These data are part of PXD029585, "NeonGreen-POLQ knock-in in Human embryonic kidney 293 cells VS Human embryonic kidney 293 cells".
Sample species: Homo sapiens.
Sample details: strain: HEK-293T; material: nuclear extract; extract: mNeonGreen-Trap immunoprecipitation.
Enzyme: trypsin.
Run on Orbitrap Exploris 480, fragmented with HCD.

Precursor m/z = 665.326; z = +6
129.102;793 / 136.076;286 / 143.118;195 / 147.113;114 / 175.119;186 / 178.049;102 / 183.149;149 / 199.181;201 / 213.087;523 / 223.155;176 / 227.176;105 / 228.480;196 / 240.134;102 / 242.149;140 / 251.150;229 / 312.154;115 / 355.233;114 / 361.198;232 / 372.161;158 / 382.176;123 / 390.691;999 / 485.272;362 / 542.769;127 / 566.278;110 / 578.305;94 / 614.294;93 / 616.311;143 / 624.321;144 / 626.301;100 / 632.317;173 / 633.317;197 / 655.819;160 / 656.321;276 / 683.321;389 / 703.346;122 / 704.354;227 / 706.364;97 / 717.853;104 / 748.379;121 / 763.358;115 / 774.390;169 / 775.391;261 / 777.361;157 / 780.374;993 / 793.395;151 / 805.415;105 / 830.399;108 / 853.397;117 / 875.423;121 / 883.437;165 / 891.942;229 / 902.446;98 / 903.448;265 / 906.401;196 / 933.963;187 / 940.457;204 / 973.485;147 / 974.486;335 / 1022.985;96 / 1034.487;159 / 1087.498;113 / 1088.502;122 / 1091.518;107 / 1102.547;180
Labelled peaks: {"390.69": "y7^2+", "780.37": "y7", "683.32": "y6", "136.08": "Y immonium", "251.15": "b2", "906.40": "b7", "175.12": "y1", "223.16": "a2", "1034.49": "b8", "777.36": "b6", "382.18": "y7-17^2+", "748.38": "b13^2+", "312.15": "internal PDV", "566.28": "b9^2+", "1091.52": "y10", "626.30": "y5", "614.29": "b5"}
Putative peptide: HLESFYEKPPPGLIKEDETKPEDCIPDVPGNEHAR 90%
Elemental formula: C176H268N46O58S; Theoretical neutral mass: 3985.9156 Da; Backbone bonds with an ion: 12 of 34; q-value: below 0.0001; Protein match: Retinitis pigmentosa 9 protein (RP9, Q8TA86); Residues: 47-81; Taxon: Homo sapiens; Precursor neutral mass: 3985.912 Da